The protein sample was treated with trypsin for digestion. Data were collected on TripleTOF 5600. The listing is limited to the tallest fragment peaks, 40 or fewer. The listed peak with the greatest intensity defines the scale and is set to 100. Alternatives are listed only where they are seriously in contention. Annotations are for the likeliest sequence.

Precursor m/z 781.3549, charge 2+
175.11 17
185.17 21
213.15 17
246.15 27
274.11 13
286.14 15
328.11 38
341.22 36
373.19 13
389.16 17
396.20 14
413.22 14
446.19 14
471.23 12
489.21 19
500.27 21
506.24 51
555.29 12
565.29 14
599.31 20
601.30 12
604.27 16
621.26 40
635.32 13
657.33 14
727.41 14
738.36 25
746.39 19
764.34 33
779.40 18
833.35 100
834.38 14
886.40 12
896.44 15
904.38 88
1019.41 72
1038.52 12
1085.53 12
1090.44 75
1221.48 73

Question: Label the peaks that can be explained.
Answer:
- 506.24: y4
- 833.35: y7 +PDD
- 904.38: y8 +A
- 1019.41: y9 +D
- 1090.44: y10 +A
- 1221.48: y11 +M
- 341.22: b3 +VLQ
- 489.21: y4-17
- 185.17: a2
- 328.11: int. PDD

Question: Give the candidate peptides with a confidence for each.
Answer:
1) VLQMADAPDDMEAR - secure, 99%

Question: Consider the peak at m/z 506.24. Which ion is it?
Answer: Identity of m/z 506.24: y4 - the last 4 residues (MEAR), charge 1+.

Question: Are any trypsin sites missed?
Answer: Zero missed sites.

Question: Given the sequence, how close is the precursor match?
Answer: The mass error is +2.6 ppm, as the calculated m/z is 781.3529.

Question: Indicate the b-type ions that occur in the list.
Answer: b3.